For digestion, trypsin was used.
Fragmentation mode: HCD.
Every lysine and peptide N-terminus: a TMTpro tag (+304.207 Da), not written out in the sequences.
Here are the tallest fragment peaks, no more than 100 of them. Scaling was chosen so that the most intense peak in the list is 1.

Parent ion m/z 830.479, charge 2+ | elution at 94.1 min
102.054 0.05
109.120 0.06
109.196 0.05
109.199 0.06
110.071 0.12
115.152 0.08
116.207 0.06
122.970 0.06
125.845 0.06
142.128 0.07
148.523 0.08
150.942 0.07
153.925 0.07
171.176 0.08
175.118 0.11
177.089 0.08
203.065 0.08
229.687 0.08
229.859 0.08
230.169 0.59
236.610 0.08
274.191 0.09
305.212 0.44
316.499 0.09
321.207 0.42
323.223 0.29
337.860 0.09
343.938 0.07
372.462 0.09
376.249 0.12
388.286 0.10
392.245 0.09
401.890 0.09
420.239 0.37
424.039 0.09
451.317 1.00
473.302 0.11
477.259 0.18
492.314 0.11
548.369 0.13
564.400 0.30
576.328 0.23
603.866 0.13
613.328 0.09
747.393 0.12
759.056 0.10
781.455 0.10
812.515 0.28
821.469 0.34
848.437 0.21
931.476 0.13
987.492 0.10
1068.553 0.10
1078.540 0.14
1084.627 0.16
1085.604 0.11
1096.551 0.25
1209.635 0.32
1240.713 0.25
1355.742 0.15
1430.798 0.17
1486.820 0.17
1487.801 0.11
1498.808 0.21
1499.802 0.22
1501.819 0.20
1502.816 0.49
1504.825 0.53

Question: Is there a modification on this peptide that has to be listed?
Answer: No, none.

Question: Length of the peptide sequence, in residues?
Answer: The peptide has 10 residues.

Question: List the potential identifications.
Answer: DGVGNTTFLK (confident)

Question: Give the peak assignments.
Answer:
- intact tag, 305.212
- a1, 392.245
- b1, 420.239
- y1, 451.317
- b2, 477.259
- y2, 564.400
- b3, 576.328
- b5, 747.393
- y4, 812.515
- prec-18^2, 821.469
- b6, 848.437
- b7-18, 931.476
- a8, 1068.553
- b8-18, 1078.540
- y7, 1084.627
- b8, 1096.551
- b9, 1209.635
- y9, 1240.713

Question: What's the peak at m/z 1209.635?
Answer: m/z 1209.635 is identified as b9, representing the first 9 residues (DGVGNTTFL), charge 1+.

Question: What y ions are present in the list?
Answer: y1, y2, y4, y7 and y9.